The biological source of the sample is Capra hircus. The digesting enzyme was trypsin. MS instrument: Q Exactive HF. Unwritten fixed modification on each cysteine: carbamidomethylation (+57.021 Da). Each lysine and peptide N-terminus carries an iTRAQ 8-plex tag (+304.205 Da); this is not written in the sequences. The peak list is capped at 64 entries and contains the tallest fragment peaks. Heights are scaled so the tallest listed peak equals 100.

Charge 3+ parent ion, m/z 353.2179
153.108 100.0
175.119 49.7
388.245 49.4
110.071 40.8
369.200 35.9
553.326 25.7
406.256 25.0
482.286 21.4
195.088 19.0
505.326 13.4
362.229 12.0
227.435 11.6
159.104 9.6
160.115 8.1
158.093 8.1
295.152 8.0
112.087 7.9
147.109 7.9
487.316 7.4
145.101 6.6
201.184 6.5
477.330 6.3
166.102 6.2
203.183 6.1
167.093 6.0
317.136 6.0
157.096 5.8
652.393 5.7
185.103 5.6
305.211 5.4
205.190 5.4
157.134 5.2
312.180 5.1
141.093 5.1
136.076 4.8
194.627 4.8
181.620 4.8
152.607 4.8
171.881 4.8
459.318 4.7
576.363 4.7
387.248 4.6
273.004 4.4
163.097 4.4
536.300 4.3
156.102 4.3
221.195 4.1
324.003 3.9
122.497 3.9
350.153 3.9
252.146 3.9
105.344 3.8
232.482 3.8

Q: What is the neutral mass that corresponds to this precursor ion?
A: Applying (m/z − 1.00728) × 3 yields 1056.632 Da.

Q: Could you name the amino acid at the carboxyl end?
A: Arginine (R)

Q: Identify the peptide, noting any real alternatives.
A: TVALGHR
Chance of being right: 99%

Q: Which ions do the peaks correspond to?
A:
  175.119 y1
  312.180 y2
  369.200 y3
  185.103 y3^2
  482.286 y4
  553.326 y5
  652.393 y6
  406.256 b1
  505.326 b2
  576.363 b3
  158.093 y1-NH3
  295.152 y2-NH3
  536.300 y5-NH3
  487.316 b2-H2O
  477.330 a2
  167.093 int(GH-CO)
  195.088 int(GH)
  110.071 imm H
  112.087 imm R-NH3
  305.211 cleaved tag